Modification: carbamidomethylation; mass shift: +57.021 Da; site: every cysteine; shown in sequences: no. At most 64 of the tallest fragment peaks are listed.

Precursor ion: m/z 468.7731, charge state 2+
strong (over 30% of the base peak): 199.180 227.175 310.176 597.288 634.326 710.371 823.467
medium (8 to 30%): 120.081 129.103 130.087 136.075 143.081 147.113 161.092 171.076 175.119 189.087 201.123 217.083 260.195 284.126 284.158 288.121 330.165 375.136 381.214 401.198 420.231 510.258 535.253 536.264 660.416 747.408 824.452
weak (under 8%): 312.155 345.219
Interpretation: ILISEAYK (99%)
Molecular formula: C44H73N9O13
Theoretical neutral mass: 935.5328 Da
Mass error: -1.2 ppm
Matched intensity: 65%
Bond coverage: 7 of 7
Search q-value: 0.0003
Residues the ladder does not order: none
Assignments: y1-H2O at 129.103 | y1-NH3 at 130.087 | imm(Y) at 136.075 | y1 at 147.113 | int. SE-CO at 189.087 | a2 at 199.180 | int. IS at 201.123 | int. SE at 217.083 | b2 at 227.175 | int. SEA at 288.121 | y2 at 310.176 | int. ISE-H2O at 312.155 | int. ISE at 330.165 | y3 at 381.214 | y4 at 510.258 | y5 at 597.288 | y6 at 710.371 | y7 at 823.467

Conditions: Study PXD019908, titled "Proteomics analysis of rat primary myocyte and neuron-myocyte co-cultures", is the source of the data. The origin of the sample is Rattus norvegicus. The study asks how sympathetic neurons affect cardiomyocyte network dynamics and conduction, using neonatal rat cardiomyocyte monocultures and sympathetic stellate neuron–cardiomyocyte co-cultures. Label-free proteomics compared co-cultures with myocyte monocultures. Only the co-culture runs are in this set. The sample: material: neonatal cardiomyocyte and sympathetic neuron co-culture cells; treatment: co-culture with sympathetic stellate neurons. Enzyme used for proteolysis: trypsin. Data acquired on Q Exactive.